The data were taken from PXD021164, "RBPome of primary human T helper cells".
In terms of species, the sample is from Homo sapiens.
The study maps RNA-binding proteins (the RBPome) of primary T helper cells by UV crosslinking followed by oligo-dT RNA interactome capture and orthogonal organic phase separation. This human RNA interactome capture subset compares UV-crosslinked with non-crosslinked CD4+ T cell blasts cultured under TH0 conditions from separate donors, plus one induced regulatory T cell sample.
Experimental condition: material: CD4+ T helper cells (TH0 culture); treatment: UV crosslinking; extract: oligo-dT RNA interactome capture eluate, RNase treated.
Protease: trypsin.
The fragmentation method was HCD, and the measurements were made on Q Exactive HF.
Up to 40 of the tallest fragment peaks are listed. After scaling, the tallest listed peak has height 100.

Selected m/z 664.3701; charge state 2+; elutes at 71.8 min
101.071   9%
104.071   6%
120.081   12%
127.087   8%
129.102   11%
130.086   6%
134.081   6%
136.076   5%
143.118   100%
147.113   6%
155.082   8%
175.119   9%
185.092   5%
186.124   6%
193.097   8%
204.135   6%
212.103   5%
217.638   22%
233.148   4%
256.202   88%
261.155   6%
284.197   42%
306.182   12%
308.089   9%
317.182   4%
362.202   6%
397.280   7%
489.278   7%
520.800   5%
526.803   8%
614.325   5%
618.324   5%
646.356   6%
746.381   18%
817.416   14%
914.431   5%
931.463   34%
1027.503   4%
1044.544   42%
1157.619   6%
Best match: [Carbamidomethyl]-ILLNAGAEINSR, probability 75%
Neutral mass: 1326.726 Da
Ion assignments: a1 = 143.118, y1 = 175.119, a2 = 256.202, b2 = 284.197, b3 = 397.280, y4 = 489.278, y5 = 618.324, y7 = 746.381, y8 = 817.416, y9-NH3 = 914.431, y9 = 931.463, y10-NH3 = 1027.503, y10 = 1044.544, y11 = 1157.619